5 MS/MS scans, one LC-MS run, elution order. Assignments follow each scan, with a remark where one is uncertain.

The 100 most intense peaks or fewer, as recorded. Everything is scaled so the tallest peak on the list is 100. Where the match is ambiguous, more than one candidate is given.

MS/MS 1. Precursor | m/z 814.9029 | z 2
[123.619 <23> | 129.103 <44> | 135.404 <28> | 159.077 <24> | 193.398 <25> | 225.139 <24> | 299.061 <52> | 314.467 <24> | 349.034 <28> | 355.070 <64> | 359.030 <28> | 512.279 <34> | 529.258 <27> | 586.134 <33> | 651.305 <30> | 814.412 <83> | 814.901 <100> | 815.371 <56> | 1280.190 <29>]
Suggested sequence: KRLFM[+15.9949]M[+15.9949]MFYTTK, very low; alternatively KRLFM[+15.9949]MM[+15.9949]FYTTK, very low; alternatively KRLFMM[+15.9949]M[+15.9949]FYTTK, very low
The peaks do not settle the modification site.
Assigned peaks under the best match: 814.901 p²⁺, 129.103 y1-H2O, 512.279 y4

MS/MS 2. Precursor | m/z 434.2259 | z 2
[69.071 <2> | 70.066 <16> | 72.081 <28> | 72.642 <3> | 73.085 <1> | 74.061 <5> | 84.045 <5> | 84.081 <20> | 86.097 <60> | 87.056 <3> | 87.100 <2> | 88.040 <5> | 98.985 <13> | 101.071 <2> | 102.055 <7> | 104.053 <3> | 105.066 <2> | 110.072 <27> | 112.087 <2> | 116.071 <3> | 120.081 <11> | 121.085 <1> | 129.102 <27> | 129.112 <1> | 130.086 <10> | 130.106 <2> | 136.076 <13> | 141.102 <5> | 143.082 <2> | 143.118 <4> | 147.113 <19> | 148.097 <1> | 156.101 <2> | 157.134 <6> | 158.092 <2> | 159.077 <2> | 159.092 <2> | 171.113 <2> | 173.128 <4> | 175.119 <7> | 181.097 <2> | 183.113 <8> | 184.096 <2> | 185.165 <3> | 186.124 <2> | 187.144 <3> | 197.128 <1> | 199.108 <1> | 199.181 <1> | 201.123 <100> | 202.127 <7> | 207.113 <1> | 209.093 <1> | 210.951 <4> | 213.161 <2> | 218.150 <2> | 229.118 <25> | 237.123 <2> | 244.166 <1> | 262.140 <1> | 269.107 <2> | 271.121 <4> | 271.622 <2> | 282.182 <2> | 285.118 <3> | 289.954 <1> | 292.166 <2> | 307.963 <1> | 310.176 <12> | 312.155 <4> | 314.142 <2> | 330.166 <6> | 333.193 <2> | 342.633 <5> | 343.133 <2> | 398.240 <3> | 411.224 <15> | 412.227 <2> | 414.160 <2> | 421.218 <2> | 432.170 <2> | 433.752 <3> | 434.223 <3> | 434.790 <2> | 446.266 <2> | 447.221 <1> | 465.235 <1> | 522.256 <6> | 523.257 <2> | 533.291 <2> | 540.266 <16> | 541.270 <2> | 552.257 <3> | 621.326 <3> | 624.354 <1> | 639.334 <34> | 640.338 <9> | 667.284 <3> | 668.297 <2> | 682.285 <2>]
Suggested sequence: DLVETYK, fairly high
Assigned peaks: 201.123 a2, 86.097 imm(L/I), 639.334 y5, 72.081 imm(V), 129.102 y1-H2O, 229.118 b2, 84.081 imm(K-NH3), 147.113 y1, 540.266 y4, 411.224 y3, 136.076 imm(Y), 310.176 y2, 130.086 y1-NH3, 640.338 y5 M+1, 102.055 imm(E), 202.127 a2 M+1, 522.256 y4-H2O, 330.166 int VET, 88.040 a1, 84.045 imm(E-H2O), 74.061 imm(T), 312.155 int VET-H2O, 185.165 int LV-CO, 434.223 p²⁺, 621.326 y5-H2O, 541.270 y4 M+1, 87.100 imm(L/I) M+1, 412.227 y3 M+1, 130.106 y1-H2O M+1, 523.257 y4-H2O M+1, 213.161 int LV, 292.166 y2-H2O, 73.085 imm(V) M+1

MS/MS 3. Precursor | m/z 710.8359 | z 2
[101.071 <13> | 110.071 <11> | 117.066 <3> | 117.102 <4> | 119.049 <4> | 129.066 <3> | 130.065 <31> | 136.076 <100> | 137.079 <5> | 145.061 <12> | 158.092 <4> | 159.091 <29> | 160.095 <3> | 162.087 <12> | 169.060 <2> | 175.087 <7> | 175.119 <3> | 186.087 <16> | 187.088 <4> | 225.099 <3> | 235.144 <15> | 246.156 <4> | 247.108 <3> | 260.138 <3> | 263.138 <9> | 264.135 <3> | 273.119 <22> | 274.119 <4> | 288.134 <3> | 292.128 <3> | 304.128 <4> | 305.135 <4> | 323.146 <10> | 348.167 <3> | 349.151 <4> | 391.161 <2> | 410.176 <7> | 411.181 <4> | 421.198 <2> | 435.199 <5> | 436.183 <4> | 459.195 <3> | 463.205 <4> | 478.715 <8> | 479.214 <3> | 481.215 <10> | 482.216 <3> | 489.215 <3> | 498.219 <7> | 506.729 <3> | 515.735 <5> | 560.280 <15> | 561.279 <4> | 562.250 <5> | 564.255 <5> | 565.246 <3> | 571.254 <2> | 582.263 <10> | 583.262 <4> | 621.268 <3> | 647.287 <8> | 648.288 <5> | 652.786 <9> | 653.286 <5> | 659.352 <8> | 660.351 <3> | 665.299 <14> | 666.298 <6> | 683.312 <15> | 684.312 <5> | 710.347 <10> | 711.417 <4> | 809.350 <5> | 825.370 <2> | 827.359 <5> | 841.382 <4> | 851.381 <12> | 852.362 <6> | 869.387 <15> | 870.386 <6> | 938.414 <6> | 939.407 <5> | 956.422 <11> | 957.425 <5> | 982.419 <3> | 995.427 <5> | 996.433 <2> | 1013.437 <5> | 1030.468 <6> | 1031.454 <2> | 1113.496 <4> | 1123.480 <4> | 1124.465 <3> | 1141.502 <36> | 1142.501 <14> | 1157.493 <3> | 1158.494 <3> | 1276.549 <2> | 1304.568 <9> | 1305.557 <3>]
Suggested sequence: none found

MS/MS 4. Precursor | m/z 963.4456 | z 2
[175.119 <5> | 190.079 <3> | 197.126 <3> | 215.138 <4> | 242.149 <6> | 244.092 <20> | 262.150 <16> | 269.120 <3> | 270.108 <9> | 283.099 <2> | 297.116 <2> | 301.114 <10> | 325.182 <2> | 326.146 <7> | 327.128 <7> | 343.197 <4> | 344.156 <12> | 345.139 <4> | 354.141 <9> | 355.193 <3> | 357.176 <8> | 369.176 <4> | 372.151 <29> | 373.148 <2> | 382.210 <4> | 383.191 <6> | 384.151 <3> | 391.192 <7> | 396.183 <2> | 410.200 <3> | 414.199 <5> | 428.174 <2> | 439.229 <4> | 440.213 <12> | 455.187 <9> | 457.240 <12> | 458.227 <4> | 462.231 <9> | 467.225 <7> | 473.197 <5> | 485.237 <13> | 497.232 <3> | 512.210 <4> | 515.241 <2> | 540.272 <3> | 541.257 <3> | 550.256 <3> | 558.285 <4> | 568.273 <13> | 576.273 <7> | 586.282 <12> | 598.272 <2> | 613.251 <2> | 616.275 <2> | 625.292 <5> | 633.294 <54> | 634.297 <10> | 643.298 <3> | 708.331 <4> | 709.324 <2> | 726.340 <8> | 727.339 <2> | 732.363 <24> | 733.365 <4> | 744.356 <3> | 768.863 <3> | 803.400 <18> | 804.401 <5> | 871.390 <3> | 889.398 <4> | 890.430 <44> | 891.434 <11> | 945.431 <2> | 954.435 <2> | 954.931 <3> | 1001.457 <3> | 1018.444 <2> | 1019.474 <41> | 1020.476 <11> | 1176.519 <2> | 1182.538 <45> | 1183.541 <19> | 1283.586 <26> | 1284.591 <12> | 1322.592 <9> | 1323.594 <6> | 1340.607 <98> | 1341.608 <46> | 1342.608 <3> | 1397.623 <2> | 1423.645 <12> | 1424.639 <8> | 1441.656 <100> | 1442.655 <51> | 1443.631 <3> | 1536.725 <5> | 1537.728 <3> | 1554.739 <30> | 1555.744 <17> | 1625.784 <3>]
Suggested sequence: unassigned

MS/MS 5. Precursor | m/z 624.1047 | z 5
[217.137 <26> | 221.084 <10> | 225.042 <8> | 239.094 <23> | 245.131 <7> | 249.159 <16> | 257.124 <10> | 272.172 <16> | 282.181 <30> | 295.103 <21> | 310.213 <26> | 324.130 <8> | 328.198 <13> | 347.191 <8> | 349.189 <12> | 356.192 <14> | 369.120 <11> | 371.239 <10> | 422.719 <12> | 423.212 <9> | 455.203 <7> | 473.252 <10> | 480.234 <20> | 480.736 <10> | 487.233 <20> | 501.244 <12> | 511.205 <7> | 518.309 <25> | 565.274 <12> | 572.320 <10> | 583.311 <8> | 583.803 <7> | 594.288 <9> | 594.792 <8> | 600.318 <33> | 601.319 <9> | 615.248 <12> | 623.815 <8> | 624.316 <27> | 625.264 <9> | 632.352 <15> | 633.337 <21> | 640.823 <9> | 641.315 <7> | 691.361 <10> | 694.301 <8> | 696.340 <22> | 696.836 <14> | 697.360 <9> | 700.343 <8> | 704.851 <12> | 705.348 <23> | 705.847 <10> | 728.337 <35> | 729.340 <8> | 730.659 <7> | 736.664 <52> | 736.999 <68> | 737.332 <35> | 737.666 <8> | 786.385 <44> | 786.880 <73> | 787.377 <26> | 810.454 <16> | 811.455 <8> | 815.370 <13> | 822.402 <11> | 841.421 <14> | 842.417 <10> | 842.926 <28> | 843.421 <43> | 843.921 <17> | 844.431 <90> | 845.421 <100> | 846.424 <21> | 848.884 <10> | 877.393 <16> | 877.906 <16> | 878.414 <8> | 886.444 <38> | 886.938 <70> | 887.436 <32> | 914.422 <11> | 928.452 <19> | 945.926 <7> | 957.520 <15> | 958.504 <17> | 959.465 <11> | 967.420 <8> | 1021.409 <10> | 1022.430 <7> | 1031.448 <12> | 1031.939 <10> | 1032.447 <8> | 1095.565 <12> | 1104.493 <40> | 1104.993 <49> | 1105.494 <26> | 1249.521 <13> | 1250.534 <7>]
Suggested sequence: IMGAAGVPLVPGYHGHEQDIDHMKSEAEK, high
Assigned peaks: 736.999 y19³⁺ M+1, 736.664 y19³⁺, 1104.993 y19²⁺ M+1, 1104.493 y19²⁺, 737.332 y19³⁺ M+2, 600.318 b7, 1105.494 y19²⁺ M+2, 310.213 int VPL, 217.137 a2, 480.234 y8²⁺, 877.393 y15²⁺, 810.454 b9, 501.244 b6, 822.402 y7, 959.465 y8, 572.320 a7, 691.361 y6, 257.124 int GAAG, 848.884 y14²⁺, 473.252 a6, 480.736 y8²⁺ M+1, 601.319 b7 M+1, 594.288 y10²⁺, 324.130 int GHE, 737.666 y19³⁺ M+3, 594.792 y10²⁺ M+1, 811.455 b9 M+1, 347.191 y3, 245.131 b2, 455.203 int PGYH, 945.926 y16²⁺

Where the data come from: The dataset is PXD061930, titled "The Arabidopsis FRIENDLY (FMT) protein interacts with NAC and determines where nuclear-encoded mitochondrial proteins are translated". The sample under study is from Arabidopsis thaliana. Conditions of this sample: material: seedlings; time: 8 days growth, 6 h biotin labelling; medium: liquid medium; extract: streptavidin-purified biotinylated proteins, on-bead trypsin digest. Proteolysis was carried out with trypsin. These spectra were measured on Q Exactive Plus.